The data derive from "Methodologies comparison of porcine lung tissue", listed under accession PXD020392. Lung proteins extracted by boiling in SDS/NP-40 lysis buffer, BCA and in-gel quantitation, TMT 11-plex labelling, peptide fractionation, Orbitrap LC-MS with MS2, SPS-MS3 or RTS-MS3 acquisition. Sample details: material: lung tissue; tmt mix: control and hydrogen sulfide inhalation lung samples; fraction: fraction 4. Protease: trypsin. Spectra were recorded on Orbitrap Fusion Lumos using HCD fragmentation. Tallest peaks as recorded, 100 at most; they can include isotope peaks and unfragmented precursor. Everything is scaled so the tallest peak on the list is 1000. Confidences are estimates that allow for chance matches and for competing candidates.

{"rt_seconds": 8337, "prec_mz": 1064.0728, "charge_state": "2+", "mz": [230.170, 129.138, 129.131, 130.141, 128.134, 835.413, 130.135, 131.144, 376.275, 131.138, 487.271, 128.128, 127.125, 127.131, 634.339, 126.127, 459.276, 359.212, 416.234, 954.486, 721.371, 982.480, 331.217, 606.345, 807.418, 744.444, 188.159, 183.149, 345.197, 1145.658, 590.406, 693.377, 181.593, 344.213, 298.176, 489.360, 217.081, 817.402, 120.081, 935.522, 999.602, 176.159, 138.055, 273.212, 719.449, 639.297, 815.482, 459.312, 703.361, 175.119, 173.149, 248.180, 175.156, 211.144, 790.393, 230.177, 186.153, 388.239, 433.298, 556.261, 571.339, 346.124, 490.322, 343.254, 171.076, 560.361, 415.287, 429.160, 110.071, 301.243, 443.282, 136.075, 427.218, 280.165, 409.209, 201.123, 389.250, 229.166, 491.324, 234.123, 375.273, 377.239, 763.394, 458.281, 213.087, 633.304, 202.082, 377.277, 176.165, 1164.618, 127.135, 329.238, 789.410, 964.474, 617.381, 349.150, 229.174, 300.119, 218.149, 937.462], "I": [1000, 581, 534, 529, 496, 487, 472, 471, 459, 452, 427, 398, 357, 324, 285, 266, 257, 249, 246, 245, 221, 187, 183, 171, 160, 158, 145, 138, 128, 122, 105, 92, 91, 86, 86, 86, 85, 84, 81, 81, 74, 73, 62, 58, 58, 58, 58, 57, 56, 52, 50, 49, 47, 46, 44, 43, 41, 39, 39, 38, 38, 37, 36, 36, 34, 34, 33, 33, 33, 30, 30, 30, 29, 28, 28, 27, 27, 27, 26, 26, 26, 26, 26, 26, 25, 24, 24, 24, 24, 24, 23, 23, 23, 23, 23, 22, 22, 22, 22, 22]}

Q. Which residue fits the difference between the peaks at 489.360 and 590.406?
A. The two peaks differ by 101.046; this matches threonine (T), residue mass 101.048.

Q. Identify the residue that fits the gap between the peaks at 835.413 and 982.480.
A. A gap of 147.067 fits phenylalanine (F), residue mass 147.068.

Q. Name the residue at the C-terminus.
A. The residue is lysine (K).

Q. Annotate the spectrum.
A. 376.275 is y1; 489.360 is y2; 590.406 is y3; 719.449 is y4; 935.522 is y6; 1145.658 is y8; 359.212 is b1; 416.234 is b2; 487.271 is b3; 634.339 is b4; 721.371 is b5; 835.413 is b6; 982.480 is b7; 703.361 is b5-H2O; 817.402 is b6-H2O; 964.474 is b7-H2O; 331.217 is a1; 388.239 is a2; 459.276 is a3; 606.345 is a4; 693.377 is a5; 807.418 is a6; 954.486 is a7; 183.149 is internal PI-CO; 201.123 is internal IS; 202.082 is internal SN; 211.144 is internal PI; 217.081 is internal SE; 280.165 is internal PIS-H2O; 298.176 is internal PIS; 346.124 is internal SEE; 349.150 is internal FSN; 427.218 is internal PISE; 556.261 is internal PISEE; 120.081 is imm F; 230.170 is whole tag; 126.127 is reporter ion; 127.125 is reporter ion; 127.131 is reporter ion; 127.135 is reporter ion; 128.128 is reporter ion; 128.134 is reporter ion; 129.131 is reporter ion; 129.138 is reporter ion; 130.135 is reporter ion; 130.141 is reporter ion; 131.138 is reporter ion; 131.144 is reporter ion; 377.277 is y1 13C

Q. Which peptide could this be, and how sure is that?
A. (+229.16)-EGAFSNFPISEETIK(+229.16)
Assignment confidence: 0.99
Competing matches: nothing close

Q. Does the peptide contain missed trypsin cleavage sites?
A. No, none.

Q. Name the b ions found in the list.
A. b1, b2, b3, b4, b5, b6 and b7.

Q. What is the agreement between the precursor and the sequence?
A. m/z (calc) = 1064.0723; error = +0.4 ppm.